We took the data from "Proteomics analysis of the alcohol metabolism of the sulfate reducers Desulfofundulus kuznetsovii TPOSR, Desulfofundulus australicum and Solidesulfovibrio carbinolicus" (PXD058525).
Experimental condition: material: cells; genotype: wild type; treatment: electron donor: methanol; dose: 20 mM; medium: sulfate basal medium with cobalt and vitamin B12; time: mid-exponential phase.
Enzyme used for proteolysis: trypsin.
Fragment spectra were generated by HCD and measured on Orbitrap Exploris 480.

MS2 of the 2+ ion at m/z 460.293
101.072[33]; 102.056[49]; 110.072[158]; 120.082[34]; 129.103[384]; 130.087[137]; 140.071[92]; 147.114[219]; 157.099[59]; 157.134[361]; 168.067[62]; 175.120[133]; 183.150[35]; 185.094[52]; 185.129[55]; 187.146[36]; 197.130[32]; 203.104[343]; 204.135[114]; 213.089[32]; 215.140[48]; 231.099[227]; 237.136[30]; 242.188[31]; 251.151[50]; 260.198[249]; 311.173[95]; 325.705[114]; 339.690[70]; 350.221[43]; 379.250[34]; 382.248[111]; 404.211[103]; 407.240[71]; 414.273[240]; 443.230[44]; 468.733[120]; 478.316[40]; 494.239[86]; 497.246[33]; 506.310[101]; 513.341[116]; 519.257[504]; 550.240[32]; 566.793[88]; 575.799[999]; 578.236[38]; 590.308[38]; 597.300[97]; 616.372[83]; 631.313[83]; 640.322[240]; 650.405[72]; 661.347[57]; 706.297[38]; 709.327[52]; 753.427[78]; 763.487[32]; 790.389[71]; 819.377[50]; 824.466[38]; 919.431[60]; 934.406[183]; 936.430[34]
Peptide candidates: {"GVLHVPLGK": "secure, 99%"}
Modified residues: none
Intensity explained: 28%
Bonds covered: 6 of 8
From protein: Large ribosomal subunit protein uL1 (rplA, A0A4P6HIM8)
Protein positions: 169-177
Measured neutral mass: 918.571 Da
Order not shown by the fragments: G1-V2, P6-L7
Assignments: 129.103 is a2+; 414.273 is y4+; 147.114 is y1+; 110.072 is Imm-H; 130.087 is y1-NH3+; 513.341 is y5+; 204.135 is y2+; 325.705 is y6++; 382.248 is y7++; 506.310 is b5+; 650.405 is y6+; 407.240 is b4+; 157.099 is b2+; 350.221 is int VLH; 478.316 is a5+; 379.250 is a4+; 763.487 is y7+; 242.188 is a3+